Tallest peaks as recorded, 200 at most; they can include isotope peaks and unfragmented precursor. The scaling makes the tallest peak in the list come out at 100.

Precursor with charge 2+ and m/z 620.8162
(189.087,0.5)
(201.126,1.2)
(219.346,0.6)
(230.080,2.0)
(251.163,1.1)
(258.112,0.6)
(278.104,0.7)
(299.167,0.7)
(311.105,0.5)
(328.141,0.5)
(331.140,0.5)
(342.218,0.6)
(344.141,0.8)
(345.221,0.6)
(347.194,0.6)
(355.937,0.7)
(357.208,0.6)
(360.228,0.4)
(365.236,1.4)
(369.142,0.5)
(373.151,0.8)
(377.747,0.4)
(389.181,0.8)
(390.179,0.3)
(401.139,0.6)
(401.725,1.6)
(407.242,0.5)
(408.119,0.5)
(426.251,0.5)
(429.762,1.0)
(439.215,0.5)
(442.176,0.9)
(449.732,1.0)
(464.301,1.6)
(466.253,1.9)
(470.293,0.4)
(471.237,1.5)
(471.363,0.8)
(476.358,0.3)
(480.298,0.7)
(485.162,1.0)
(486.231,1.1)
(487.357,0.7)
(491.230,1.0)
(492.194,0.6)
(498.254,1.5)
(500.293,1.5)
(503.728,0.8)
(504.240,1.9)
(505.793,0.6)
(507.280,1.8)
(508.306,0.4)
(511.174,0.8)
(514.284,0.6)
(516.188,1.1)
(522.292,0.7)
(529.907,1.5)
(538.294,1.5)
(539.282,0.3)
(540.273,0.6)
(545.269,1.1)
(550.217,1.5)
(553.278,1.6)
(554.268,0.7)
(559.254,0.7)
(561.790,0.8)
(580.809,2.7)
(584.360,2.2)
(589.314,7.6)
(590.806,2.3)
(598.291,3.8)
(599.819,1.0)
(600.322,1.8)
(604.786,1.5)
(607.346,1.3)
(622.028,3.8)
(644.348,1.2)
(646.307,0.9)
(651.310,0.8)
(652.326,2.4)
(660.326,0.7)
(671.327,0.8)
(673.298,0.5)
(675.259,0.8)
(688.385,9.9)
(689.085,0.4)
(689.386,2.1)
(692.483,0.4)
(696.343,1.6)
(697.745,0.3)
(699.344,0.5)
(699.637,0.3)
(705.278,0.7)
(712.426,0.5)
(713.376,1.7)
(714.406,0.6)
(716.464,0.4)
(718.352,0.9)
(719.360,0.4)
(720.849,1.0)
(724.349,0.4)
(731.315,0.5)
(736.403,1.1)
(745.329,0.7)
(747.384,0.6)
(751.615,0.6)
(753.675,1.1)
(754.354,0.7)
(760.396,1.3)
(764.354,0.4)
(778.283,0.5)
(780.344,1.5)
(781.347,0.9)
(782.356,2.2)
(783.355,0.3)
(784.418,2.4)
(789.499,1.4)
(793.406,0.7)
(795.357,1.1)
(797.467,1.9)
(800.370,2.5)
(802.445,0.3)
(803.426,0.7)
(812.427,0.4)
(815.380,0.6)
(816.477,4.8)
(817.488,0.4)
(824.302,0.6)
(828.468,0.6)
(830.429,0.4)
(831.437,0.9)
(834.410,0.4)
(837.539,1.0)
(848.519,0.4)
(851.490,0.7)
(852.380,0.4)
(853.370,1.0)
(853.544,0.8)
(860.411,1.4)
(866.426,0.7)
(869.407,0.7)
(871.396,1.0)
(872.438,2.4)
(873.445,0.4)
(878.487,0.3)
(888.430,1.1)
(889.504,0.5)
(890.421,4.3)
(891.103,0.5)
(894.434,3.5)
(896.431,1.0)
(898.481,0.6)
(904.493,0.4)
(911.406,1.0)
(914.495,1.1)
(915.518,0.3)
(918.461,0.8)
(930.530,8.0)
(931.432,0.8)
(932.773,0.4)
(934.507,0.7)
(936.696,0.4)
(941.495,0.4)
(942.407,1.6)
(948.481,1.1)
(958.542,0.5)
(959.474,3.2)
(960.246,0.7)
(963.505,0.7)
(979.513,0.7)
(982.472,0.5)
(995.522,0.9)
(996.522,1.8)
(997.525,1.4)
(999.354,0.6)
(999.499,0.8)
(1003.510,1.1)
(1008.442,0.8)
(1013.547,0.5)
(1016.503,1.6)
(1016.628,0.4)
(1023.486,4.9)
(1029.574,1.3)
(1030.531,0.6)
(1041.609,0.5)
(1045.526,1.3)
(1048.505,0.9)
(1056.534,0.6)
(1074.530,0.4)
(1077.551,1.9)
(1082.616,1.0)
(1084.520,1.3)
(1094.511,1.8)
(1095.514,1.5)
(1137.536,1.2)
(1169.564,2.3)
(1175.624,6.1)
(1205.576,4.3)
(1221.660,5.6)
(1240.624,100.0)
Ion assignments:
- y2-NH3, 201.13
- b2, 311.11
- y3, 347.19
- b3-NH3, 408.12
- b7-NH3++, 439.22
- b8-NH3++, 503.73
- y9-CH4SO++, 507.28
- y9++, 539.28
- y5, 589.31
- y6, 688.39
- y6 isotope, 689.39
- y7, 816.48
- b7, 894.43
- y8, 930.53
- b8-CH4SO, 959.47
- b8, 1023.49
- y9, 1077.55
- b9, 1094.51
- b9 isotope, 1095.51
- parent, 1240.62
Proposed sequence: YM(+15.99)NKVELEAK
Posterior probability: 0.99
Could also be: none
Mods: oxidation on M2
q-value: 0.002
Cleavage: one end was not made by the enzyme

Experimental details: The sample originates from Homo sapiens. Sample details: material: esophageal biopsy. Enzyme used for proteolysis: trypsin. Source instrument: timsTOF Pro 2.